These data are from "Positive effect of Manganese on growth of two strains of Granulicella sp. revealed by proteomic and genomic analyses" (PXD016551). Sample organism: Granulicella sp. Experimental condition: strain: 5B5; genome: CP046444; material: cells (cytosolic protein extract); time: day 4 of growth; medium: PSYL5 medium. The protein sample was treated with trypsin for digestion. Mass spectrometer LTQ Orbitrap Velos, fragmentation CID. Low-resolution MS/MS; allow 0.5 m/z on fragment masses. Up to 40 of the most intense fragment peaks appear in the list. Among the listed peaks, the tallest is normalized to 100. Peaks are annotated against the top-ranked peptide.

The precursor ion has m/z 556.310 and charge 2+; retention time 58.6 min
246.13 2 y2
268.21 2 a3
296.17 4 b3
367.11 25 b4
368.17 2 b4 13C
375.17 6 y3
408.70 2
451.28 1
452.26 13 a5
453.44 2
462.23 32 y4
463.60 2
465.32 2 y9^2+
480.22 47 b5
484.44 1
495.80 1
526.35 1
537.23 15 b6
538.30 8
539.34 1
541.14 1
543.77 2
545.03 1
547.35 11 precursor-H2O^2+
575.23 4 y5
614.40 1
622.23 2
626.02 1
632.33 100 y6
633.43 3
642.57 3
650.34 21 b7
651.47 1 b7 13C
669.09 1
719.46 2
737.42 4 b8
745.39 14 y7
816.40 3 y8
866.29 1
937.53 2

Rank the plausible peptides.
[Gln->pyro-Glu]-QAIAIGLSEAR
Confidence in the match: confident

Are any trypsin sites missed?
There are none.

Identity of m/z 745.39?
m/z 745.39 is labelled y7, which refers to the last 7 residues (IGLSEAR), charge 1+.